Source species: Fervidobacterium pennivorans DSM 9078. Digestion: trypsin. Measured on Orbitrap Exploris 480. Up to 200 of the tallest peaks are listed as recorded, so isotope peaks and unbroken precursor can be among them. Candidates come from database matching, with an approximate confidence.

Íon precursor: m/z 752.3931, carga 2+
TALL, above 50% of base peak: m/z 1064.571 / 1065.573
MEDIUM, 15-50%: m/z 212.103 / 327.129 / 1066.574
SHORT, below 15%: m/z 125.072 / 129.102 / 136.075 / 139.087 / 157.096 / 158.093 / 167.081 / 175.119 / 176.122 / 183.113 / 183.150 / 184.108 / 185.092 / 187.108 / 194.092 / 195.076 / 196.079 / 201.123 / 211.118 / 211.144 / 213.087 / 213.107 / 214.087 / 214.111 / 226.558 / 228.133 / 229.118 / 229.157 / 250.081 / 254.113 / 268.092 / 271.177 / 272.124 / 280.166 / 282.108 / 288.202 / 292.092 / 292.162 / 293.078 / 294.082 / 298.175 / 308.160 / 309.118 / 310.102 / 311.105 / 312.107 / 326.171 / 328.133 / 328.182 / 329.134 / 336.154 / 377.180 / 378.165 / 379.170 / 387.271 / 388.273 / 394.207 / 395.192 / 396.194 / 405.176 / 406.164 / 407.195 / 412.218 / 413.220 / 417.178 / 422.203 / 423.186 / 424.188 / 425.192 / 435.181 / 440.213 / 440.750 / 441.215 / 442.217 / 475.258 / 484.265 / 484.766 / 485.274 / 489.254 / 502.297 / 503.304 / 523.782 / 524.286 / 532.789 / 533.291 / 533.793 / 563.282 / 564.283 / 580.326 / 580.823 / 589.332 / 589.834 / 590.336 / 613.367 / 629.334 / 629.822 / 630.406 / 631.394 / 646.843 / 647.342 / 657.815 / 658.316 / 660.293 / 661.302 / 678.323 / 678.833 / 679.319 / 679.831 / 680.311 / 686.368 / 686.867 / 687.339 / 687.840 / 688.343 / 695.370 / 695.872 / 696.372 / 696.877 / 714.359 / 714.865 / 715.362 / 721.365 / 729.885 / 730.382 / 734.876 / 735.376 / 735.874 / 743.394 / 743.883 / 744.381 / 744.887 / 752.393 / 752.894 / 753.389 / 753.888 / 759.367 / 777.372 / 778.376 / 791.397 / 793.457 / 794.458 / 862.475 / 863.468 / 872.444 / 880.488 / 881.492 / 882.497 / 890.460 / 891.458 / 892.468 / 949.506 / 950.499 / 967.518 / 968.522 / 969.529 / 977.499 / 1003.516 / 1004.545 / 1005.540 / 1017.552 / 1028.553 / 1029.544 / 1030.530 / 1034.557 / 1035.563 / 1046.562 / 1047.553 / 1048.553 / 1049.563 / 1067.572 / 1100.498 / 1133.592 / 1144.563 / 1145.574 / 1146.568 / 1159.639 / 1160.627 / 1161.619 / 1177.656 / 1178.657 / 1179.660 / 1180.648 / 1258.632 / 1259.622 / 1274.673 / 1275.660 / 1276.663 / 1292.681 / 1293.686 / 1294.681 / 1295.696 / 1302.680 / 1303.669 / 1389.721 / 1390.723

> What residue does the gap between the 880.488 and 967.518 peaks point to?
A gap of 87.030 fits serine (S), residue mass 87.032.

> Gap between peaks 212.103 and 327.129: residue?
Peak-to-peak difference 115.026; matches aspartate (D), residue mass 115.027.

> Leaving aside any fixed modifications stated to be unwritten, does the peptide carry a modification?
No modification to report.

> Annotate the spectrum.
136.075 = imm Y, 157.096 = int. PS-CO, 158.093 = y1-NH3, 167.081 = int. PS-H2O, 175.119 = y1, 176.122 = y1 M+1, 183.150 = int. IP-CO, 184.108 = a2, 185.092 = int. PS, 194.092 = b2-H2O, 195.076 = b2-NH3, 196.079 = b2-NH3 M+1, 201.123 = int. DI-CO, 211.144 = int. IP, 212.103 = b2, 213.087 = int. PD, 213.107 = b2 M+1, 214.087 = int. PD M+1, 214.111 = b2 M+2, 229.118 = int. DI, 254.113 = int. PSS-H2O, 271.177 = y2-NH3, 272.124 = int. PSS, 280.166 = int. IPS-H2O, 288.202 = y2, 298.175 = int. IPS, 309.118 = b3-H2O, 310.102 = b3-NH3, 311.105 = b3-NH3 M+1, 312.107 = b3-NH3 M+2, 326.171 = int. PDI, 327.129 = b3, 328.133 = b3 M+1, 329.134 = b3 M+2, 387.271 = y3, 388.273 = y3 M+1, 407.195 = int. YKD, 412.218 = a4, 413.220 = a4 M+1, 422.203 = b4-H2O, 423.186 = b4-NH3, 424.188 = b4-NH3 M+1, 425.192 = b4-NH3 M+2, 440.213 = b4, 440.750 = y7²⁺, 441.215 = b4 M+1, 442.217 = b4 M+2, 475.258 = y8-H2O²⁺, 484.265 = y8²⁺, 484.766 = y8²⁺ M+1, 502.297 = y4, 503.304 = y4 M+1, 523.782 = y9-H2O²⁺, 524.286 = y9-H2O²⁺ M+1, 532.789 = y9²⁺, 533.291 = y9²⁺ M+1, 533.793 = y9²⁺ M+2, 563.282 = int. PSSYK, 564.283 = int. PSSYK M+1, 580.326 = y10-H2O²⁺, 580.823 = y10-H2O²⁺ M+1, 589.332 = y10²⁺, 589.834 = y10²⁺ M+1, 590.336 = y10²⁺ M+2, 613.367 = y5-NH3, 646.843 = y11²⁺, 647.342 = y11²⁺ M+1, 686.368 = y12-H2O²⁺, 686.867 = y12-H2O²⁺ M+1, 695.370 = y12²⁺, 695.872 = y12²⁺ M+1, 696.372 = y12²⁺ M+2, 696.877 = y12²⁺ M+3, 743.394 = precursor-H2O²⁺, 743.883 = precursor-NH3²⁺, 744.381 = precursor-NH3²⁺ M+1, 744.887 = precursor-NH3²⁺ M+2, 752.393 = precursor²⁺, 752.894 = precursor²⁺ M+1, 753.389 = precursor²⁺ M+2, 753.888 = precursor²⁺ M+3, 793.457 = y6, 794.458 = y6 M+1, 862.475 = y7-H2O, 863.468 = y7-NH3, 880.488 = y7, 881.492 = y7 M+1, 882.497 = y7 M+2, 949.506 = y8-H2O, 967.518 = y8, 968.522 = y8 M+1, 969.529 = y8 M+2, 1046.562 = y9-H2O, 1047.553 = y9-NH3, 1048.553 = y9-NH3 M+1, 1049.563 = y9-NH3 M+2, 1064.571 = y9, 1065.573 = y9 M+1, 1066.574 = y9 M+2, 1067.572 = y9 M+3, 1100.498 = b10-NH3, 1159.639 = y10-H2O, 1160.627 = y10-NH3, 1177.656 = y10, 1178.657 = y10 M+1, 1179.660 = y10 M+2, 1274.673 = y11-H2O, 1275.660 = y11-NH3, 1276.663 = y11-NH3 M+1, 1292.681 = y11, 1293.686 = y11 M+1, 1294.681 = y11 M+2

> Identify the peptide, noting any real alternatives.
NPDIPSSYKDVIR
Match confidence: 0.99

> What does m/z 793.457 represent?
m/z 793.457 represents y6, namely the last 6 residues (YKDVIR), charge 1+.

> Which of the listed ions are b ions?
b2, b3 and b4.